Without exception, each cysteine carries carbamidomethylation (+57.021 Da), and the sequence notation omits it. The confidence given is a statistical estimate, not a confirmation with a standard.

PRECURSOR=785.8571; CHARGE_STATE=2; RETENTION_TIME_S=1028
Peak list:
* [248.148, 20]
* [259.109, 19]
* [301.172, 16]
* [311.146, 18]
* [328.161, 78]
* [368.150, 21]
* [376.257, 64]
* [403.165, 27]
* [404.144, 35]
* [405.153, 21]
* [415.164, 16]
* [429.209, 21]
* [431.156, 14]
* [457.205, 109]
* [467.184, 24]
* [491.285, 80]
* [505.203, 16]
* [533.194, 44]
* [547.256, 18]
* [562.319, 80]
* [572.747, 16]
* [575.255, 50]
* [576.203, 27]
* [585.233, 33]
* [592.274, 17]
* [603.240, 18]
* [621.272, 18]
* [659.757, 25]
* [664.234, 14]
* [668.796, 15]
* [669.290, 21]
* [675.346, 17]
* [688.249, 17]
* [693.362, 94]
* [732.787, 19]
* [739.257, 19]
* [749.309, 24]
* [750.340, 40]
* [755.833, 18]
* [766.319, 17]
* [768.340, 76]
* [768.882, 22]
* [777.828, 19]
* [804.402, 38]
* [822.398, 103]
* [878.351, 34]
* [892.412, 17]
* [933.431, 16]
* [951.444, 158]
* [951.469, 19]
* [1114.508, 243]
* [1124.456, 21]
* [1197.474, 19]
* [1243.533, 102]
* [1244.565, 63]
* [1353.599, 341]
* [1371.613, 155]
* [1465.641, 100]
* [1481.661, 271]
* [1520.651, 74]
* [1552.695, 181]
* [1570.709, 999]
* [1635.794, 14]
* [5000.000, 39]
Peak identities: y3 +KTK 376.257, y4 +D 491.285, y5 +A 562.319, y6 +M 693.362, y7 +E 822.398, y8 +E 951.444, y9 +Y 1114.508, y10 +E 1243.533, y11 +Q 1371.613, y12 2+ +Q 750.340, b3 +AQQ 328.161, b4 +E 457.205, b6 +YE 749.309, b7 +E 878.351, y6-H2O 675.346, y7-H2O 804.402, y8-H2O 933.431, y11-H2O 1353.599, y12-H2O 1481.661, b5-NH3 603.240, a4 429.209, precursor 1570.709
Best match: AQQEYEEMADKTK (prob. 99%)
Mods: none
Calculated mass: 1569.6981 Da
Precursor error: +1.0 ppm
Cleavages seen: 10 of 12
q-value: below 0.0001
Measured neutral mass: 1569.700 Da

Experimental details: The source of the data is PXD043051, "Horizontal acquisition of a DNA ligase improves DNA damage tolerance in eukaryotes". The origin of the sample is Adineta vaga. Experimental condition: material: whole animal soluble protein extract. Proteins were proteolysed with trypsin. Measurements were performed with timsTOF Pro as the instrument.